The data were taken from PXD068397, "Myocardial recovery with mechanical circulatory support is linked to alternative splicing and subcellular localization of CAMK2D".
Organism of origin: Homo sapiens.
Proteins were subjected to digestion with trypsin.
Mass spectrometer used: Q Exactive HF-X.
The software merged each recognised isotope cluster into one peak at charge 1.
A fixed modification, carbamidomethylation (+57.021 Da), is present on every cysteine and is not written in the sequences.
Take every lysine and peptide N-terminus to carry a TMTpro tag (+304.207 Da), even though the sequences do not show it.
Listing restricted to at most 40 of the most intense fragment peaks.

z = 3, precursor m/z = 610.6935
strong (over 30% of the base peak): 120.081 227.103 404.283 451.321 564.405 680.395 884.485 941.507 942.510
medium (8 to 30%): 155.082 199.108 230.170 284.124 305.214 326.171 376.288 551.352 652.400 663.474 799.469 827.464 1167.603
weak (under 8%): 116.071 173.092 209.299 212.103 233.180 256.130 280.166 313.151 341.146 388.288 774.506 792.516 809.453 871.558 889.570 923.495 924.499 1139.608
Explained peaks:
| m/z | ion |
|---|---|
| 451.321 | y1 +K |
| 564.405 | y2 +L |
| 663.474 | y3 +V |
| 792.516 | y4 +E |
| 889.570 | y5 +P |
| 404.283 | b1 +V |
| 551.352 | b2 +F |
| 680.395 | b3 +E |
| 827.464 | b4 +F |
| 884.485 | b5 +G |
| 941.507 | b6 +G |
| 1167.603 | b8 +PE |
| 774.506 | y4-H2O |
| 871.558 | y5-H2O |
| 809.453 | b4-H2O |
| 923.495 | b6-H2O |
| 376.288 | a1 |
| 652.400 | a3 |
| 799.469 | a4 |
| 1139.608 | a8 |
| 155.082 | int GP |
| 199.108 | int PE-CO |
| 212.103 | int GGP |
| 227.103 | int PE |
| 284.124 | int GPE |
| 326.171 | int PEV |
| 341.146 | int GGPE |
| 120.081 | immonium F |
| 305.214 | whole tag |
Sequence: VFEFGGPEVLK
ID confidence: 0.99
Mods: only the fixed ones
Molecular formula: C75[13C]14H138N14[15N]4O22
Theoretical neutral mass: 1829.0584 Da
Taxon: Homo sapiens
Observed mass: 1829.059 Da
Order taken from the database: none